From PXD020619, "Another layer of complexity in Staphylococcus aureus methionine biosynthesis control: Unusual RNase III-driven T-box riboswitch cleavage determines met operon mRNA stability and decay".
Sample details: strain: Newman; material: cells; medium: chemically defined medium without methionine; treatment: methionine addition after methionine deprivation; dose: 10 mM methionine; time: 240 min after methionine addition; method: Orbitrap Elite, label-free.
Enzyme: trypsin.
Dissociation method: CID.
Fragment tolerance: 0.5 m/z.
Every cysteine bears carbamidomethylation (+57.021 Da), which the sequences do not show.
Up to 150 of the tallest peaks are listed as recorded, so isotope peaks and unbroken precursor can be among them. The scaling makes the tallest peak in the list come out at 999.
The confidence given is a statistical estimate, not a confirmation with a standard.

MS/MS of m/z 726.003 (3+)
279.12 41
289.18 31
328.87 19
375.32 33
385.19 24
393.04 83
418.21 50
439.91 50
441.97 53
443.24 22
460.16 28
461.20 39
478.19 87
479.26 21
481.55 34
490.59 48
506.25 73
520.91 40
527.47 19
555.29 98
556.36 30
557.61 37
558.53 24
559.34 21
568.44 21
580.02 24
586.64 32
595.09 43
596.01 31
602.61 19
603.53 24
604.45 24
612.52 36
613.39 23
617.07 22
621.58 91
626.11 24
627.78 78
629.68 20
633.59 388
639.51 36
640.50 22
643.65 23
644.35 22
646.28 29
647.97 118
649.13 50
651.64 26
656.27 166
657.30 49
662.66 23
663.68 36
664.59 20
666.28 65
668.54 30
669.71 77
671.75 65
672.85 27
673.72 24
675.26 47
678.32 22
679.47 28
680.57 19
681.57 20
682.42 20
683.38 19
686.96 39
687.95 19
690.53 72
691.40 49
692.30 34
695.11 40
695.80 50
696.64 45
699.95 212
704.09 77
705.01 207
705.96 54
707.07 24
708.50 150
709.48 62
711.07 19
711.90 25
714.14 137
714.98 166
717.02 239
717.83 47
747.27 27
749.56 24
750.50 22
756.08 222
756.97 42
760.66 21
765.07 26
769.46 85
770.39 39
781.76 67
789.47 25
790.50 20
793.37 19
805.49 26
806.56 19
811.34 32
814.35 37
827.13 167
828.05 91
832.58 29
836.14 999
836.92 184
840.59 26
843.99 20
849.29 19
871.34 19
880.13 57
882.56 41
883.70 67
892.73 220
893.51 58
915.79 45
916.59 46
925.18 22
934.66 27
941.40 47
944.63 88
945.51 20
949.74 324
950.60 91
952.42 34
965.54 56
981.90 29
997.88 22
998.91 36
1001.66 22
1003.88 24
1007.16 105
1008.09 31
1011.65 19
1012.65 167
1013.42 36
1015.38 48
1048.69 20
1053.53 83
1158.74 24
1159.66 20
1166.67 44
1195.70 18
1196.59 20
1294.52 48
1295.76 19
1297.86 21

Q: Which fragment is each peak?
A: [(289.18, "y2"), (418.21, "y3"), (555.29, "y4"), (656.27, "y5"), (769.46, "y6"), (882.56, "y7"), (756.08, "y12++"), (836.14, "y13++"), (892.73, "y14++"), (949.74, "y15++"), (633.59, "y15+++"), (1007.16, "y16++"), (279.12, "b2"), (393.04, "b3"), (666.28, "b5"), (1294.52, "b10"), (647.97, "b10++"), (944.63, "b15++"), (827.13, "y13-H2O++"), (478.19, "a4"), (556.36, "y4 isotope"), (657.30, "y5 isotope"), (770.39, "y6 isotope")]

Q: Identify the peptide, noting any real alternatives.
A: YDNICTNHFEILTHENR [0.99]

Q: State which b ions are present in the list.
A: b2, b3, b5, b10 and b15.

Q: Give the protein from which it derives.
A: Choloylglycine hydrolase:Peptidase C45, acyl-coenzyme A:6-aminopenicillanic acid acyl-transferase (NWMN_1862, A0A0H3K9G0), residues 227 to 243.

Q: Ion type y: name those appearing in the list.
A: y2, y3, y4, y5, y6, y7, y12, y13, y14, y15 and y16.

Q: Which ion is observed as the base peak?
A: m/z 836.14 represents y13++, namely the last 13 residues (CTNHFEILTHENR), charge 2+.